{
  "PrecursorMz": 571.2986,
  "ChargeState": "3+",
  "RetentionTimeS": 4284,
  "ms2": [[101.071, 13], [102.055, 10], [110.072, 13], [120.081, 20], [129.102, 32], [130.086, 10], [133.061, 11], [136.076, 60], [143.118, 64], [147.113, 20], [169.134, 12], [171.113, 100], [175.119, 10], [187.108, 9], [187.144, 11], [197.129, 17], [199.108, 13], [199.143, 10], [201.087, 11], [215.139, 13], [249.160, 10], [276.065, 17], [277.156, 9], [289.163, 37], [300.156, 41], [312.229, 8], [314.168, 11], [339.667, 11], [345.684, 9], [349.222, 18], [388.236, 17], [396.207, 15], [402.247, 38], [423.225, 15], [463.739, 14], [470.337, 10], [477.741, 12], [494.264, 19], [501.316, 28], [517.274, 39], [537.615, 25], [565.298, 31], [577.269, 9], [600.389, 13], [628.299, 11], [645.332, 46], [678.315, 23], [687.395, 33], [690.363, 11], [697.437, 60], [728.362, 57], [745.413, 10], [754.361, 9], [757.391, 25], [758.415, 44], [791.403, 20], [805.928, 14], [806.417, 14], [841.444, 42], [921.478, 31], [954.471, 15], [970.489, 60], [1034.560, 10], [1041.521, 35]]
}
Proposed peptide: TPNIDHLYLQDIGGR, probability 99%
Modifications: none | Chemical formula: C75H118N22O24 | Mass error: +2.9 ppm | Bond coverage: 10 of 14 | Protein: DUF4434 domain-containing protein (DWX27_06690, A0AAQ0RSR7)
Fragment ions:
- 175.119: y1
- 289.163: y3
- 402.247: y4
- 517.274: y5
- 645.332: y6
- 758.415: y7
- 921.478: y8
- 1034.560: y9
- 757.391: y13^2
- 805.928: y14^2
- 537.615: y14^3
- 199.108: b2
- 678.315: b6
- 339.667: b6^2
- 791.403: b7
- 396.207: b7^2
- 954.471: b8
- 477.741: b8^2
- 628.299: y6-NH3
- 314.168: y6-H2O^2
- 171.113: a2
- 565.298: parent-H2O^3
- 249.160: int. LY-CO
- 277.156: int. LY
- 690.363: int. PNIDHL
- 101.071: Q immonium
- 110.072: H immonium
- 136.076: Y immonium
Likely interfering peptide: VAELYAAFEK, charge 2, m/z 570.80; its peaks: y1 147.113, b3 300.156, y3 423.225, y4 494.264, y6 728.362, y7 841.444, y8 970.489, y9 1041.521

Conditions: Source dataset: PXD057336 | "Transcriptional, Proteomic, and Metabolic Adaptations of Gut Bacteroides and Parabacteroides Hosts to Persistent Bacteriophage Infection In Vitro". The enzyme used for digestion was trypsin. Precursors were fragmented using HCD; instrument: Orbitrap Exploris 480.